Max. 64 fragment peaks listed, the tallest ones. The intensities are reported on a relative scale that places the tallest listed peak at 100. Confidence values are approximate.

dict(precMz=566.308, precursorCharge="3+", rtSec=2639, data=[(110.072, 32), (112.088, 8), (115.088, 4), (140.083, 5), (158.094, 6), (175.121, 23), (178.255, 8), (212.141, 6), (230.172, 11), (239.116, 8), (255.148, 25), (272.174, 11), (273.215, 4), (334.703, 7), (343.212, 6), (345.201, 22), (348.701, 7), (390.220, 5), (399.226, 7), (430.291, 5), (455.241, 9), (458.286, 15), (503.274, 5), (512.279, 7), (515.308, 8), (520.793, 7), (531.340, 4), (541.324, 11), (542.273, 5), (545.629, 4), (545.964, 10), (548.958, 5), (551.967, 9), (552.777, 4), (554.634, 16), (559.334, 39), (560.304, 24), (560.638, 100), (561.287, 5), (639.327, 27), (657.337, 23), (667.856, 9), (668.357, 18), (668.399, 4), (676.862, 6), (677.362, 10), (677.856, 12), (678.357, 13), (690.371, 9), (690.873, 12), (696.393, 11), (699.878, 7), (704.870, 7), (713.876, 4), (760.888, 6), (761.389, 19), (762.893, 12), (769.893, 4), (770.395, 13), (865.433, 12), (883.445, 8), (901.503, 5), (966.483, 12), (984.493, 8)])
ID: (+229.16)-DLTHTSRP(+15.99)SNAPR
Confidence in the match: 0.70
Interpreted peaks: 110.072 H immonium | 112.088 R-17 immonium | 158.094 y1-17 | 175.121 y1 | 230.172 cleaved tag | 239.116 TH internal | 255.148 y2-17 | 272.174 y2 | 343.212 y3 | 345.201 b1 | 348.701 b4^2 | 390.220 b5-18^2 | 399.226 b5^2 | 430.291 a2 | 458.286 b2 | 512.279 b7-17^2 | 520.793 b7^2 | 531.340 a3 | 541.324 b3-18 | 559.334 b3 | 560.304 p-18^3 | 560.638 p-17^3 | 561.287 y10-17^2 | 639.327 y6-18 | 657.337 y6 | 667.856 y12-18^2 | 668.399 a4 | 676.862 y12^2 | 677.362 y12^2 iso1 | 677.856 b10^2 | 678.357 b10^2 iso1 | 696.393 b4 | 883.445 y8-17 | 984.493 y9-17

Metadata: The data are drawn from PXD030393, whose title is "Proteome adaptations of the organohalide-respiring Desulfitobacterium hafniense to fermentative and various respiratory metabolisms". The analysed material came from Desulfitobacterium hafniense DCB-2. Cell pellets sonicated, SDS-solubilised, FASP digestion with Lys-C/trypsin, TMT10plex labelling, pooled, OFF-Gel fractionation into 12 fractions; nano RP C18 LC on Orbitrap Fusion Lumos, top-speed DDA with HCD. Conditions of this sample: strain: DCB-2; material: cells; extract: OFF-Gel peptide fraction; fraction: 12. The proteins had been digested by trypsin. MS/MS on Orbitrap Fusion Lumos, fragmentation by HCD.